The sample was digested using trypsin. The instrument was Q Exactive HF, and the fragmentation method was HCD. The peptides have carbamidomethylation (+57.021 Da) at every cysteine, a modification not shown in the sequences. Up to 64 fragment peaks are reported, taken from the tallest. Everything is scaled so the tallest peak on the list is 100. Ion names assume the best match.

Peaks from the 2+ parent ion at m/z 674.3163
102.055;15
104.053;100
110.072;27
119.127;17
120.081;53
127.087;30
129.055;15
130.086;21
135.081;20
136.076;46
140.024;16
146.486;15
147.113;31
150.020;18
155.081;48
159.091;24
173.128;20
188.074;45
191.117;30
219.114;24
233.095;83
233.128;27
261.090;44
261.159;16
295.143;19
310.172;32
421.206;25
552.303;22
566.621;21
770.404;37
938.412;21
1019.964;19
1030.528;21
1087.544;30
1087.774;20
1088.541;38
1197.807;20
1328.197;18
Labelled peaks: 102.06 -> immonium E | 104.05 -> immonium M | 120.08 -> immonium F | 127.09 -> internal GP-28 | 130.09 -> y1-17 | 136.08 -> immonium Y | 147.11 -> y1 | 155.08 -> internal GP | 191.12 -> internal FA-28 | 219.11 -> internal FA | 233.10 -> a2 | 261.09 -> b2 | 310.17 -> y2 | 421.21 -> y3-18 | 552.30 -> y4 | 770.40 -> y6 | 1030.53 -> y8 | 1087.54 -> y9 | 1088.54 -> y9 M+1
Peptide: MEGPYFAIEYK
Match probability: 0.99
Mods: none; Formula: C64H90N12O18S; Calculated mass: 1346.6217 Da; Bond coverage: 6 of 10; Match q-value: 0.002; Termini: one end was not made by the enzyme